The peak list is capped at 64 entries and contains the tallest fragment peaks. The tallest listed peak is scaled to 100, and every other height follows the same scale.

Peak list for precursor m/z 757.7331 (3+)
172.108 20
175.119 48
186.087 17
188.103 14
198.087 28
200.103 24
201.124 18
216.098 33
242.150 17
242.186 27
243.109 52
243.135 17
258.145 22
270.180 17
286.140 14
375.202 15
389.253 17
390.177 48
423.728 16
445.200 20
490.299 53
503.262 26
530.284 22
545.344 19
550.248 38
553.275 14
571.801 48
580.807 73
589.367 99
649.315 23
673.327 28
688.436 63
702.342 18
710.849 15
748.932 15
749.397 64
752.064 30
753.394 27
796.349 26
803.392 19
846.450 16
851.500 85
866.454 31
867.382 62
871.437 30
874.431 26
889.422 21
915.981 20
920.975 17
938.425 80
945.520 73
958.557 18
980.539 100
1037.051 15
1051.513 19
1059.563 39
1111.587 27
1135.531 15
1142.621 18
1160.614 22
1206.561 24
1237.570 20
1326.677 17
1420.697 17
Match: (cam)-VLLHNDPVNTMEYVVTTLR
Match confidence: less likely
Alternative assignments: VLLH(cam)NDPVNTMEYVVTTLR (less likely); VLLHND(cam)PVNTMEYVVTTLR (less likely)
Precursor neutral mass: 2270.177 Da
What each peak is (first sequence):
y1 175.12
NT-28 internal 188.10
NT-18 internal 198.09
VT internal 201.12
NT internal 216.10
a2 242.19
b2 270.18
b6^2 375.20
y3 389.25
b7^2 423.73
y4 490.30
b9^2 530.28
b10-18^2 571.80
b10^2 580.81
y5 589.37
y6 688.44
b12-17^2 702.34
b12^2 710.85
b6 749.40
p-17^3 752.06
y13-17^2 753.39
b7 846.45
y7 851.50
b8 945.52
y8 980.54
b9 1059.56
y9 1111.59
b10 1160.61
y11 1326.68
b12 1420.70

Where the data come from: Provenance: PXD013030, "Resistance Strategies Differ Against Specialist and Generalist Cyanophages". Recorded for this sample: organism: Synechococcus; treatment: cyanophage infection. Protease: trypsin. Which instrument and fragmentation? Q Exactive and HCD.